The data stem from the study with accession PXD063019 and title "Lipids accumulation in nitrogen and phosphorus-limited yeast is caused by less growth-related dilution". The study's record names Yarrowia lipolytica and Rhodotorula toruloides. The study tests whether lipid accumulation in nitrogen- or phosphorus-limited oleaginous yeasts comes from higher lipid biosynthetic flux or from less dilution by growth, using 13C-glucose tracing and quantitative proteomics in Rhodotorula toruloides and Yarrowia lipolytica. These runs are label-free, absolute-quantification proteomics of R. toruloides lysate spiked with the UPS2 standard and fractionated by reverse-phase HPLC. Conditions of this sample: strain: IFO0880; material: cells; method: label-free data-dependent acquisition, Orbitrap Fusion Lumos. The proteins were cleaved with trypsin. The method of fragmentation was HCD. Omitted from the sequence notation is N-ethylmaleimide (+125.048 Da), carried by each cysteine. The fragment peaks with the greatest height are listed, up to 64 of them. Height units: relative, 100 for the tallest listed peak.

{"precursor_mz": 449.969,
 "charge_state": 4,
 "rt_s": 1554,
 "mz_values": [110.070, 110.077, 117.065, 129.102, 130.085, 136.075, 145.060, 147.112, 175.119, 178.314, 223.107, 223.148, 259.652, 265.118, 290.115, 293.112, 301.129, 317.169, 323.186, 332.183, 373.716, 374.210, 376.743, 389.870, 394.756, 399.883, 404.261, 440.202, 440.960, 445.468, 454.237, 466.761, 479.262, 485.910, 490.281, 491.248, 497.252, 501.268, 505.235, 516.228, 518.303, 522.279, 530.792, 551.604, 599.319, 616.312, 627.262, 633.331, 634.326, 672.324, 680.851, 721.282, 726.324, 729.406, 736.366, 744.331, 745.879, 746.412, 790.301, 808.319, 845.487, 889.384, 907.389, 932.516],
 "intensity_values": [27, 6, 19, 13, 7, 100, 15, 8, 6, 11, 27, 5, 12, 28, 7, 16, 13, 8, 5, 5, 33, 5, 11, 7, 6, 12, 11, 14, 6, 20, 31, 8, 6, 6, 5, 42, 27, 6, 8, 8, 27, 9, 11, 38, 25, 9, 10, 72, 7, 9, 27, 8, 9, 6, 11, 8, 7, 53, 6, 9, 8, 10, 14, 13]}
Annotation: {"y(1)": 147.112, "y(3)": 404.261, "y(4)": 518.303, "y(4) 2+": 259.652, "y(5)": 633.331, "y(5) 2+": 317.169, "y(6)": 746.412, "y(6) 2+": 373.716, "y(7)": 845.487, "y(8)": 932.516, "y(8) 2+": 466.761, "y(9) 2+": 530.792, "y(10) 2+": 599.319, "y(10) 3+": 399.883, "y(11) 2+": 680.851, "y(11) 3+": 454.237, "y(12) 3+": 497.252, "y(13) 3+": 551.604, "b(2)": 145.060, "y(1)-H2O": 129.102, "y(1)-NH3": 130.085, "y(5)-NH3": 616.312, "y(9)-NH3 2+": 522.279, "y(12)-H2O 2+": 736.366, "b(3)-H2O": 290.115, "a(2)": 117.065, "p-H2O 4+": 445.468, "YE-CO internal": 265.118, "YE internal": 293.112, "YH internal": 301.129, "H immonium": 110.070, "Y immonium": 136.075}
ID: GSYEYHQSVIDNTRK - almost certain, 99%
Elemental formula: C77H117N23O27; Monoisotopic mass: 1795.8489 Da; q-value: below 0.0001; Termini: one end was not made by the enzyme